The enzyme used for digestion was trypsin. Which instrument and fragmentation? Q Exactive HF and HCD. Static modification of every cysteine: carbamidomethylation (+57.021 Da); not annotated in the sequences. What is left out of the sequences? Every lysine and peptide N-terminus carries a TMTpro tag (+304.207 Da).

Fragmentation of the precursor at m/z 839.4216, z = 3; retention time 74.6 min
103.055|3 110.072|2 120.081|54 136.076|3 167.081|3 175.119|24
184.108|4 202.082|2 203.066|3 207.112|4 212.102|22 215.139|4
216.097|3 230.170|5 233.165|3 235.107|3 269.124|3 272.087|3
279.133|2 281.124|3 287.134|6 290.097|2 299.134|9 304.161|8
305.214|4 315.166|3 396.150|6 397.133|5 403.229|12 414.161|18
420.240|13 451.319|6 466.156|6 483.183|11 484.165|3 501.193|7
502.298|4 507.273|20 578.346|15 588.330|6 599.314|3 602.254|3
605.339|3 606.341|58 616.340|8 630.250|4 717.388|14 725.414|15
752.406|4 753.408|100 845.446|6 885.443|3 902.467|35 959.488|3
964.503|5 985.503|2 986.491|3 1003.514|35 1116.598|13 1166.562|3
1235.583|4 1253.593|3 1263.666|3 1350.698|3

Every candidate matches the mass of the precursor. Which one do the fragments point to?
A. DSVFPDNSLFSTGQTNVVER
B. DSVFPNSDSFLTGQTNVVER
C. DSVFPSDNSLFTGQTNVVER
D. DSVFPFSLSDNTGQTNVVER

B fits best.

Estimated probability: 99%
Fragment ions: 753.408: b4 | 606.341: b3 | 120.081: F immonium | 1003.514: y9 | 902.467: y8 | 175.119: y1 | 212.102: internal PN | 507.273: b2 | 414.161: internal PNSD | 578.346: a3 | 725.414: a4 | 717.388: y6 | 1116.598: y10 | 420.240: b1 | 403.229: y3 | 299.134: internal PNS | 304.161: y2 | 616.340: y5 | 501.193: internal PNSDS | 845.446: y7 | 588.330: b3-H2O | 287.134: y2-NH3 | 964.503: b6 | 215.139: internal LT | 184.108: internal PN-CO | 1235.583: b9-H2O | 502.298: y4 | 305.214: whole tag | 207.112: internal SF-CO | 1263.666: y11 | 272.087: internal SDS-H2O | 216.097: internal TN | 885.443: y8-NH3 | 315.166: internal TNV | 1253.593: b9 | 1350.698: y12 | 203.066: internal SD | 235.107: internal SF | 599.314: y5-NH3 | 986.491: y9-NH3 | 1166.562: b8 | 281.124: internal PNS-H2O | 202.082: internal NS | 290.097: internal SDS | 985.503: y9-H2O